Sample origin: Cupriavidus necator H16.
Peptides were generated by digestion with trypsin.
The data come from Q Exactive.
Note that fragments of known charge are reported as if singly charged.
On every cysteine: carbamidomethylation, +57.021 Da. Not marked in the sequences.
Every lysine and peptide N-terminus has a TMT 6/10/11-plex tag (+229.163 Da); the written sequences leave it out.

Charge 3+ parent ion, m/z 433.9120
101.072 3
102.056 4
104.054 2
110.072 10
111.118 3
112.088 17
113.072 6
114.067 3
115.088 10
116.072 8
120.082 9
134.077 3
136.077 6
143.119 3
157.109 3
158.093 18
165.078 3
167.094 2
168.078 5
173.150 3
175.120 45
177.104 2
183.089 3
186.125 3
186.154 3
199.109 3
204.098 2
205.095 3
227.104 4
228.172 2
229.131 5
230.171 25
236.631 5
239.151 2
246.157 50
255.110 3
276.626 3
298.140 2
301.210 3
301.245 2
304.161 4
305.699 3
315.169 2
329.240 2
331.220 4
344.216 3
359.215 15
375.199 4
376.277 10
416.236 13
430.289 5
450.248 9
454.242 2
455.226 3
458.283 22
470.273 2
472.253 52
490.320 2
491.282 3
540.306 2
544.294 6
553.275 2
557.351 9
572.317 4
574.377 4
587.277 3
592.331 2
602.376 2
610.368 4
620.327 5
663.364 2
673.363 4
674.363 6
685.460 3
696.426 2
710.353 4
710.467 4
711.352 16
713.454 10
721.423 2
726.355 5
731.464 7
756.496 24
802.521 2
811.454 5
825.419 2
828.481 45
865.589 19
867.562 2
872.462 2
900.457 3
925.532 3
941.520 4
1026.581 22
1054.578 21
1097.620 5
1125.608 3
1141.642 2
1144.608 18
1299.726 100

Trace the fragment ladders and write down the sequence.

The precursor's neutral mass is 1298.714 Da, given m/z 433.9120 and charge 3+.

y ladder, starting at 19.018 for water plus a proton, read from the C-terminus:
y1 175.120: +156.102 = R
y2 246.157: +71.037 = A
y3 375.199: +129.042 = E
y4 472.253: +97.054 = P
y5 587.277: +115.024 = D
y(n) 941.520: +354.243 = residues left unassigned
Delta (MH+ - last y): 358.20 = E with the terminal +229.16

The b-ion series, read from the N-terminus, with a start of 1.007 (one proton):
b1 359.215: +358.208 = E with the terminal +229.16
b2 458.283: +99.068 = V
b3 557.351: +99.068 = V
b4 713.454: +156.103 = R
b5 828.481: +115.027 = D
b6 925.532: +97.051 = P
b7 1054.578: +129.046 = E
b8 1125.608: +71.030 = A
MH+ - H2O - last b ion: 156.10 = R

The peptide EVVRDPEAR is the match, with a theoretical mass of 1298.715 Da.

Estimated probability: 99%
Fragment annotation:
175.120	y1
246.157	y2
375.199	y3
472.253	y4
236.631	y4++
587.277	y5
941.520	y8
359.215	b1
458.283	b2
557.351	b3
713.454	b4
828.481	b5
925.532	b6
1054.578	b7
1125.608	b8
157.109	y1-H2O
158.093	y1-NH3
229.131	y2-NH3
454.242	y4-H2O
455.226	y4-NH3
726.355	y6-NH3
825.419	y7-NH3
696.426	b4-NH3
811.454	b5-NH3
331.220	a1
430.289	a2
685.460	a4
1026.581	a7
1097.620	a8
1299.726	precursor
199.109	int PE-CO
227.104	int PE
298.140	int PEA
470.273	int VVRD
102.056	imm E
112.088	imm R-NH3
230.171	cleaved tag